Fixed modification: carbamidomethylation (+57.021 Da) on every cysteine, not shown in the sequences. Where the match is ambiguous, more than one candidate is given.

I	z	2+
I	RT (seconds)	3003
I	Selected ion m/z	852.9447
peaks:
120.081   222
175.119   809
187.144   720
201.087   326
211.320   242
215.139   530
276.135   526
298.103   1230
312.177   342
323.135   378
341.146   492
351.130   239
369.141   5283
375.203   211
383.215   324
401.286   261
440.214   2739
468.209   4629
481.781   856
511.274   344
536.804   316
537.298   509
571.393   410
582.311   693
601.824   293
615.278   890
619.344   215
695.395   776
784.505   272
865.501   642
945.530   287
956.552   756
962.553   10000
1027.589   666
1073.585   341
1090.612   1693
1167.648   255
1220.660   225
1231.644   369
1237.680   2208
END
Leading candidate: [Gln->pyro-Glu]-QGEAVFQPGLLAQAHR (prob. 99%)
Monoisotopic mass: 1703.8744 Da | Precursor error: +0.3 ppm | Share of listed intensity explained: 87% | Source protein: Magnesium-chelatase subunit ChlD (chlD, P72772) | Location: 130-145 | Organism: Synechocystis sp. | Neutral mass: 1703.875 Da
Peaks accounted for: [(175.119, "y1 +R"), (312.177, "y2 +H"), (383.215, "y3 +A"), (511.274, "y4 +Q"), (582.311, "y5 +A"), (695.395, "y6 +L"), (865.501, "y8 +GL"), (962.553, "y9 +P"), (481.781, "y9^2"), (1090.612, "y10 +Q"), (1237.680, "y11 +F"), (619.344, "y11^2"), (298.103, "b3 +[Gln->pyro-Glu]-QGE"), (369.141, "b4 +A"), (468.209, "b5 +V"), (615.278, "b6 +F"), (945.530, "y9-NH3"), (1073.585, "y10-NH3"), (537.298, "y10-NH3^2"), (1220.660, "y11-NH3"), (351.130, "b4-H2O"), (341.146, "a4"), (440.214, "a5"), (201.087, "internal-EA"), (276.135, "internal-FQ"), (375.203, "internal-VFQ"), (120.081, "imm F")]

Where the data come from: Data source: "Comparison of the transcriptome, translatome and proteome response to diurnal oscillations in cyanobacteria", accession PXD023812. Taxonomy: Synechocystis sp. PCC 6803 substr. GT-I. Experimental condition: strain: PCC 6803 substrain GT-I; material: cells; medium: BG-11; setting: turbidostat photobioreactor, artificial day-night light regime, 7% CO2. Digest: trypsin. Instrument = Q Exactive HF; fragmentation = HCD.